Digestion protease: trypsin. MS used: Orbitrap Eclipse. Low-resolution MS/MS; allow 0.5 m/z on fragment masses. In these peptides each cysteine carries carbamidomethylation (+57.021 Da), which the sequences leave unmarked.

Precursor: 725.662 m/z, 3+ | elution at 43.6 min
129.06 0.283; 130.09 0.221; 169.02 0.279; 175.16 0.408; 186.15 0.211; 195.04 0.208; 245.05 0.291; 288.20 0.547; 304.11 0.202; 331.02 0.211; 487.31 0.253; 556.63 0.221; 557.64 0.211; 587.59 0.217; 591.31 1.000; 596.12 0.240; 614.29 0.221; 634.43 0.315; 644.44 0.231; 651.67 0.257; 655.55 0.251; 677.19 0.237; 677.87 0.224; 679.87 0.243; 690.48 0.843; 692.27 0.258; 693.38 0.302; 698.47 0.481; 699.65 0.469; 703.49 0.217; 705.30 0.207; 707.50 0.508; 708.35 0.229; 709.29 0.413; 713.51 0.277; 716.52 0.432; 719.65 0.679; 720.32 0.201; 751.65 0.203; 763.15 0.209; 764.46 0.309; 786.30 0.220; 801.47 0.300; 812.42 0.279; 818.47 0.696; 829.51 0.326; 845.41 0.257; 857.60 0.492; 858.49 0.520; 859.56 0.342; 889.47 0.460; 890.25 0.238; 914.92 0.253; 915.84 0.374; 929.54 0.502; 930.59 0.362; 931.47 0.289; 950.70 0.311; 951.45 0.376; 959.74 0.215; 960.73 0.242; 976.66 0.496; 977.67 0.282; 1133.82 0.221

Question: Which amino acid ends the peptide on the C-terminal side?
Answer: That is arginine (R).

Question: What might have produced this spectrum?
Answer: APEETGESGALDEAQVSEAER (prob. 99%)

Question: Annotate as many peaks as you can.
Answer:
- b2, 169.02
- y1, 175.16
- y2, 304.11
- y4-NH3, 487.31
- y5, 591.31
- y6, 690.48
- precursor-H2O^3, 719.65
- b8, 801.47
- y7, 818.47
- b9, 858.49
- b9+i, 859.56
- y8, 889.47
- b10, 929.54
- b10+i, 930.59